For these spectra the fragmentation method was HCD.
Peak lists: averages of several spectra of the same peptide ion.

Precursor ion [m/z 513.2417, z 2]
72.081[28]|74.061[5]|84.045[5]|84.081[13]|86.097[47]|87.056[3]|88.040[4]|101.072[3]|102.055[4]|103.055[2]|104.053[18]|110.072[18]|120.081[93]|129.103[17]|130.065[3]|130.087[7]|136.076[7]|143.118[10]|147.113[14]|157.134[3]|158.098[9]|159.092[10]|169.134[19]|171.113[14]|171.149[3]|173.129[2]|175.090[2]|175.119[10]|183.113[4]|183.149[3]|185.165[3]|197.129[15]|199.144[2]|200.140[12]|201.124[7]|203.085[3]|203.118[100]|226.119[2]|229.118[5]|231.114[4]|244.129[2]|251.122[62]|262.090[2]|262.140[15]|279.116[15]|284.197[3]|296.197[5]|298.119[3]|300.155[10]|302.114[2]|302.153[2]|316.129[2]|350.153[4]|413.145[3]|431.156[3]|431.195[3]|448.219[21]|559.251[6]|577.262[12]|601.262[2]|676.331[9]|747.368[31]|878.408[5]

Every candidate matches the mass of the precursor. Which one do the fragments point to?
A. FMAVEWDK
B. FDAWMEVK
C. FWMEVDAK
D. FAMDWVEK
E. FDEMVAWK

Choose A, FMAVEWDK. Totals of matched b and y ions: 9 for A, 2 for B, 2 for C, 4 for D and 2 for E.

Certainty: firm, 99%
Assignments: 120.081 immonium F, 251.122 a2, 747.368 y6, 72.081 immonium V, 448.219 y3, 104.053 immonium M, 129.103 y1-H2O, 279.116 b2, 262.140 y2, 171.113 internal AV, 147.113 y1, 84.081 immonium K-NH3, 577.262 y4, 300.155 internal AVE, 159.092 immonium W, 143.118 internal AV-CO, 676.331 y5, 201.124 internal VE-CO, 130.087 y1-NH3, 559.251 y4-H2O, 878.408 y7, 84.045 immonium E-H2O, 229.118 internal VE, 350.153 b3, 88.040 immonium D, 102.055 immonium E, 298.119 internal EW-H2O, 413.145 internal EWD-H2O, 431.156 internal EWD, 203.085 internal MA, 431.195 internal MAVE, 175.090 internal MA-CO, 244.129 y2-H2O, 302.153 internal MAV, 302.114 internal WD, 316.129 internal EW